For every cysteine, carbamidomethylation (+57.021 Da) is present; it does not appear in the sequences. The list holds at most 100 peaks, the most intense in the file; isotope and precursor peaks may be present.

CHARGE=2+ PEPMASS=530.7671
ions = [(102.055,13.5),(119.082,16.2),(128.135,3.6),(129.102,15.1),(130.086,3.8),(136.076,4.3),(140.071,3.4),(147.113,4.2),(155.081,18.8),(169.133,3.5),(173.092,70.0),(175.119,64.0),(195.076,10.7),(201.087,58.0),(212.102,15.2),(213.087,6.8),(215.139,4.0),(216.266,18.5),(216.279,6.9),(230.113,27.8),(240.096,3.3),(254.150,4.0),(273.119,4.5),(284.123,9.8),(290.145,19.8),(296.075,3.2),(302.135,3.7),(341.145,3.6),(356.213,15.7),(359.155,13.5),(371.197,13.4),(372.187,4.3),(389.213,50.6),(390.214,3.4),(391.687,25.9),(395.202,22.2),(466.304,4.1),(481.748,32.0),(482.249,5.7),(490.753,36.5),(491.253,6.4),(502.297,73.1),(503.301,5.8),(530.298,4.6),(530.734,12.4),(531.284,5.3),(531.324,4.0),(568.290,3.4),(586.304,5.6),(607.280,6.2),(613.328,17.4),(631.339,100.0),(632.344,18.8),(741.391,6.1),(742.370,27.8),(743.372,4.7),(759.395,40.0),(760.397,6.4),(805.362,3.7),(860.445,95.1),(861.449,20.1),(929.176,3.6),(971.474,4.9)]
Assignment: AETQEIVDR (confidence 99%)
Mods: none | Chemical formula: C43H73N13O18 | Calculated mass: 1059.5197 Da | Mass error: -0.0 ppm | Bond coverage: 7 of 8 | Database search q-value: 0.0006 | Observed mass: 1059.520 Da
Matched peaks: 102.06 imm. E, 173.09 a2+, 175.12 y1+, 201.09 b2+, 212.10 internal TQ-H2O, 230.11 internal TQ, 273.12 y2-NH3+, 284.12 b3-H2O+, 290.15 y2+, 302.14 b3+, 341.15 internal ETQ-H2O, 359.16 internal ETQ, 372.19 y3-NH3+, 389.21 y3+, 390.21 y3+ 13C, 502.30 y4+, 503.30 y4+ 13C, 613.33 y5-H2O+, 631.34 y5+, 632.34 y5+ 13C, 741.39 y6-H2O+, 742.37 y6-NH3+, 743.37 y6-NH3+ 13C, 759.40 y6+, 760.40 y6+ 13C, 860.45 y7+, 861.45 y7+ 13C, 971.47 y8-H2O+

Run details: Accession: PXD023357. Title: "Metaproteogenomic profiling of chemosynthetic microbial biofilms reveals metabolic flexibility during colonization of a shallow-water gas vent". Experimental condition: organism: microbial mat metagenome (Epsilon- and Gammaproteobacteria); material: filamentous microbial biofilm; setting: shallow-water marine gas vent, about 3 m depth; extract: total protein, Laemmli buffer and urea, in-gel trypsin digest; method: label-free nanoLC-MS/MS, C18, Q Exactive HF, data-dependent acquisition. Proteins were subjected to digestion with trypsin.